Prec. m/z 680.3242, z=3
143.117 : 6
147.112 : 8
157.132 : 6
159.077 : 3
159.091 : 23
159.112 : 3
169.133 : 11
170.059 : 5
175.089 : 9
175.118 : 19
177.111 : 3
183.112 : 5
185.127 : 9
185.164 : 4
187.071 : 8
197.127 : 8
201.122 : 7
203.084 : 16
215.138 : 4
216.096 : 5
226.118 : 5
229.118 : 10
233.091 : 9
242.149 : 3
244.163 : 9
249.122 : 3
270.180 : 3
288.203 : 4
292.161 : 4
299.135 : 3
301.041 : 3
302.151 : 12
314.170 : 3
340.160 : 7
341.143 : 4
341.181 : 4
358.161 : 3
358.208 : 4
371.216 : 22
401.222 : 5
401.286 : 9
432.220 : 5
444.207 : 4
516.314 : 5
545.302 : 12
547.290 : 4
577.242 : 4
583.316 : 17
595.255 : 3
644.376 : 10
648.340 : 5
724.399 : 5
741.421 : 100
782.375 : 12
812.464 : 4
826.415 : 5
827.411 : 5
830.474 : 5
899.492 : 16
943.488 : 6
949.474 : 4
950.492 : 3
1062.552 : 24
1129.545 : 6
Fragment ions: y1 (175.118), b2 (233.091), internal LAG (242.149), y2 (288.203), internal DPQ (341.143), y6²⁺ (371.216), y3 (401.286), y4 (516.314), b5-H2O (577.242), b5 (595.255), y5 (644.376), y12-H2O²⁺ (648.340), y6-NH3 (724.399), y6 (741.421), y8 (943.488), y10 (1129.545)
Leading candidate: MTNTFMLAGESDPQDIIR, probability 99%
Calculated monoisotopic mass: 2037.9500 Da; Intensity explained: 38%; Bond coverage: 10 of 17; Taxon: Nitrospira moscoviensis; Precursor neutral mass: 2037.951 Da
Likely also present: LDELGVHFIEGGWPGANPK [z=3] - y1 (147.112), b2 (229.118), y2 (244.163), b3 (358.161), y3 (358.208), y6 (583.316), y8 (826.415)

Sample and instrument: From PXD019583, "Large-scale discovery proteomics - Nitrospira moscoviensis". The sample was taken from Nitrospira moscoviensis. Recorded for this sample: run type: fraction series; strain: M-1; genome: NZ_CP011801.1; material: cells; medium: NOB mineral salts medium with nitrite; setting: membrane bioreactor, steady state; extract: soluble protein fraction, high pH reversed-phase fractionated; fraction: high pH fraction 6. Cleavage enzyme: trypsin. Mass spectrometer: Q Exactive.